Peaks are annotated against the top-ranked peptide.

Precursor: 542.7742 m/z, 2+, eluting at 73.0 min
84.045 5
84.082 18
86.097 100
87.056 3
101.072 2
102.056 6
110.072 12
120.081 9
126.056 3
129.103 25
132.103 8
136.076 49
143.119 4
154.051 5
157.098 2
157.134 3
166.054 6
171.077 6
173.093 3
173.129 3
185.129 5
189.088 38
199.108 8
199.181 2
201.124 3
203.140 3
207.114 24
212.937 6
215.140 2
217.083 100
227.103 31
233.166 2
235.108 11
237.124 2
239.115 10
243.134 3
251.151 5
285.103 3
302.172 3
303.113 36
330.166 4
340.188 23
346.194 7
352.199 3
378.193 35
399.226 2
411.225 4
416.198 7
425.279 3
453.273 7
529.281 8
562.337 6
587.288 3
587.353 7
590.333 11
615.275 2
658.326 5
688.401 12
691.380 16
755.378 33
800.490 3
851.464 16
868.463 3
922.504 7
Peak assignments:
mz,ion
84.045,Imm-E-H2O
86.097,Imm-L/I
102.056,Imm-E
110.072,Imm-H
166.054,y1
189.088,a2
199.108,int(PE-CO)
215.140,int(EI-CO)
217.083,b2
227.103,int(PE)
239.115,y2-CH4SO
243.134,int(EI)
251.151,int(IH)
285.103,y2-H2O
302.172,a3
303.113,y2
330.166,b3
340.188,int(EIP)
346.194,y6-CH4SO++
352.199,y3-CH4SO
378.193,y6++
416.198,y3
453.273,int(IPEI)
529.281,y4
590.333,int(PEIIH)
658.326,y5
691.380,y6-CH4SO
755.378,y6
868.463,y7
Top hit: SEIPEIIHM[Oxidation]
Match confidence: 0.99
Mods: oxidation on M9
Elemental formula: C47H77N11O16S
Monoisotopic mass: 1083.5270 Da
Mass error: +6.3 ppm
Matched intensity: 67%
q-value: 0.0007
From protein: Vascular endothelial growth factor receptor 1 (FLT1, P17948)
Taxon: Homo sapiens
Precursor neutral mass: 1083.534 Da
Stretches of unproven order: S1-E2

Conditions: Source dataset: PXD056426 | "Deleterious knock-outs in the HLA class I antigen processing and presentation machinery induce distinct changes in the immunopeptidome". The origin of the sample is Homo sapiens. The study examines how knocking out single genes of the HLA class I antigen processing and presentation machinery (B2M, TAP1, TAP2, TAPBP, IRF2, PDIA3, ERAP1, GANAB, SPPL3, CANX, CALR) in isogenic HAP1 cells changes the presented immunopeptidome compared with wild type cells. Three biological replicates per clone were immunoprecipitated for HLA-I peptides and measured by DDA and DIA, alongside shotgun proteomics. Recorded for this sample: strain: HAP1; material: cultured cells; extract: HLA class I immunopeptides (W6/32 immunoprecipitation). Keep in mind that nobody digested this sample with a protease before measuring it. Mass spectrometer Q Exactive HF, fragmentation HCD.